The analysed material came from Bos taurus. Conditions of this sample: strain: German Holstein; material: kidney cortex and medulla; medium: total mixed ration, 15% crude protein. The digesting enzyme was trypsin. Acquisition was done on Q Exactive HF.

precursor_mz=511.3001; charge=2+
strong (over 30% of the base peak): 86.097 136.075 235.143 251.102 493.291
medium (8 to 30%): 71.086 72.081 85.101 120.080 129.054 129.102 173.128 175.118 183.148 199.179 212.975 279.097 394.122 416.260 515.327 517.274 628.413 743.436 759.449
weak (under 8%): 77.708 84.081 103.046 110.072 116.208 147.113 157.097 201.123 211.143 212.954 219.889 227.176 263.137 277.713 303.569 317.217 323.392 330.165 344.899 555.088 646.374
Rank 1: YVITDIIGK
Conf.: high
Modified residues: none
Formula: C48H80N10O14
Error: +0.1 ppm
Bond coverage: 4 of 8
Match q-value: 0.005
Organism: Bos taurus
Measured neutral mass: 1020.586 Da
Residues whose order the peaks leave open: Y1-V2, T4-I6, I7-G8
Marked peaks:
86.097	imm L/I
235.143	a2
136.075	imm Y
72.081	imm V
759.449	y7
129.102	y1-H2O
330.165	internal-ITD
84.081	imm K-NH3
263.137	b2
646.374	y6
317.217	y3
147.113	y1
Another precursor seems to contribute: DYDLVGALR, charge 2, m/z 511.27; its peaks: y1 175.118, b2 279.097, b3 394.122, y4 416.260, y5 515.327, y6 628.413, y7 743.436